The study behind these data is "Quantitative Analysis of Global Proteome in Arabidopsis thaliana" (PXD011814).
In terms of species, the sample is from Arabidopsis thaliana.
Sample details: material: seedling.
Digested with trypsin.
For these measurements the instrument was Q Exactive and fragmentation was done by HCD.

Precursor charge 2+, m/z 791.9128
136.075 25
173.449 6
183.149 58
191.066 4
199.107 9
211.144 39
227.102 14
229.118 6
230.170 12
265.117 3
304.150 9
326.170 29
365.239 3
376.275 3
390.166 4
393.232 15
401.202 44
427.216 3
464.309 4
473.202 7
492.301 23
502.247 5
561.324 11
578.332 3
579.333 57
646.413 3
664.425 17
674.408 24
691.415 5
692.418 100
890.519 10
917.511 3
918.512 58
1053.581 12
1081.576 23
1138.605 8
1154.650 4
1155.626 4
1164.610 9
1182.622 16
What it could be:
* (tmt)-YVSLPEYTPLDG | secure, 99%
Mods: a TMT 6/10/11-plex tag on the N-terminus
Formula: C71[13C]4H112N13[15N]O23
Explained intensity: 93%
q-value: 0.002
Observed mass: 1581.811 Da
Cleavage: one end was not made by the enzyme
Fragment matches: {"191.066": "y2+", "304.150": "y3+", "401.202": "y4+", "502.247": "y5+", "393.232": "b1+", "492.301": "b2+", "579.333": "b3+", "692.418": "b4+", "918.512": "b6+", "1081.576": "b7+", "1182.622": "b8+", "561.324": "b3-H2O+", "674.408": "b4-H2O+", "1164.610": "b8-H2O+", "365.239": "a1+", "464.309": "a2+", "664.425": "a4+", "890.519": "a6+", "1053.581": "a7+", "183.149": "int. LP-CO", "199.107": "int. TP", "211.144": "int. LP", "227.102": "int. PE", "229.118": "int. LD", "265.117": "int. YT", "326.170": "int. PLD", "390.166": "int. PEY", "427.216": "int. SLPE", "136.075": "immonium Y", "230.170": "cleaved tag"}